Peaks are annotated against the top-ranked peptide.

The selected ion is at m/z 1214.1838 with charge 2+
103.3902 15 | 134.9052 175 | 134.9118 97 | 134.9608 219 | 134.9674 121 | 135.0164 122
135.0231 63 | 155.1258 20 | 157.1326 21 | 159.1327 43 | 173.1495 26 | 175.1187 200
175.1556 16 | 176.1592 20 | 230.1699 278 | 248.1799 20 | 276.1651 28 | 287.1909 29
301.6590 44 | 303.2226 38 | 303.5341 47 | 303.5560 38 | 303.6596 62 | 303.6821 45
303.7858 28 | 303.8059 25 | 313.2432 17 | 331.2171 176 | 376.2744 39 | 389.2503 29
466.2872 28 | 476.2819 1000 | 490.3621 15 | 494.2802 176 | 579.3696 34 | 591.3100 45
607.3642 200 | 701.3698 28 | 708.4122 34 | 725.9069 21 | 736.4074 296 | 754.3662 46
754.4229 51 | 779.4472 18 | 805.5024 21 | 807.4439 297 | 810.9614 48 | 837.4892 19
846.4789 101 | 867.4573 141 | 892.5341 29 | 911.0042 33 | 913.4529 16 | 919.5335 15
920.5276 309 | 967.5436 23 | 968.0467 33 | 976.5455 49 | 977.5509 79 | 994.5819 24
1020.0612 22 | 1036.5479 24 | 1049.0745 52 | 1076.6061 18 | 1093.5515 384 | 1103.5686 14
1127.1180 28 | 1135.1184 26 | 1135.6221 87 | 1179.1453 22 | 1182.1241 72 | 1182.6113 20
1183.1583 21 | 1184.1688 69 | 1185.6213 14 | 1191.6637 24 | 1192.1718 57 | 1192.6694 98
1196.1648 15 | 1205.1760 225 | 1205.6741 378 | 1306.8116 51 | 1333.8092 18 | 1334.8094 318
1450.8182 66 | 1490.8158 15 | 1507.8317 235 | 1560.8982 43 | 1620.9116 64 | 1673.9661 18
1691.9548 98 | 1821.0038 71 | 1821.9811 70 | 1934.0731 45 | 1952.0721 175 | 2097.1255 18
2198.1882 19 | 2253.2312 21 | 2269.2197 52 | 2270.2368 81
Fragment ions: 175.1187 -> y1, 230.1699 -> intact tag, 276.1651 -> y2, 303.2226 -> a1, 331.2171 -> b1, 389.2503 -> y3, 466.2872 -> a2, 476.2819 -> y4, 494.2802 -> b2, 579.3696 -> a3, 591.3100 -> y5, 607.3642 -> b3, 708.4122 -> a4, 725.9069 -> y10^2, 736.4074 -> b4, 754.3662 -> y6, 754.4229 -> y11^2, 779.4472 -> a5, 807.4439 -> b5, 810.9614 -> y12^2, 837.4892 -> b11^2, 846.4789 -> y13^2, 867.4573 -> y7, 892.5341 -> a6, 911.0042 -> y14^2, 920.5276 -> b6, 967.5436 -> y15^2, 968.0467 -> y15^2 iso1, 976.5455 -> b13^2, 977.5509 -> b7, 1020.0612 -> b14^2, 1049.0745 -> y16^2, 1076.6061 -> b15^2, 1093.5515 -> y9, 1127.1180 -> b16^2, 1205.1760 -> prec-H2O^2, 1205.6741 -> prec-NH3^2, 1306.8116 -> a8, 1334.8094 -> b8, 1450.8182 -> y10, 1490.8158 -> y11-NH3, 1507.8317 -> y11, 1560.8982 -> b10, 1620.9116 -> y12, 1691.9548 -> y13, 1821.0038 -> y14, 1934.0731 -> y15, 1952.0721 -> b13, 2097.1255 -> y16, 2253.2312 -> b16
Peptide matches:
1) [TMT6plex]-TYLEAIGK[TMT6plex]PELYDSLTR	99%
Modified residues: a TMT 6/10/11-plex tag on the N-terminus and a TMT 6/10/11-plex tag on K8
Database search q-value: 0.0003
Precursor neutral mass: 2426.353 Da
Residues the ladder does not order: P9-E10

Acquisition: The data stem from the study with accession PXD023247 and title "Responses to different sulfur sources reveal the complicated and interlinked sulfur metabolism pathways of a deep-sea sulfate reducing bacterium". In terms of species, the sample is from Oceanidesulfovibrio marinus. Conditions of this sample: run type: fraction series; strain: CS1; material: cells. Digested with trypsin. Instrument = Q Exactive Plus; fragmentation = HCD.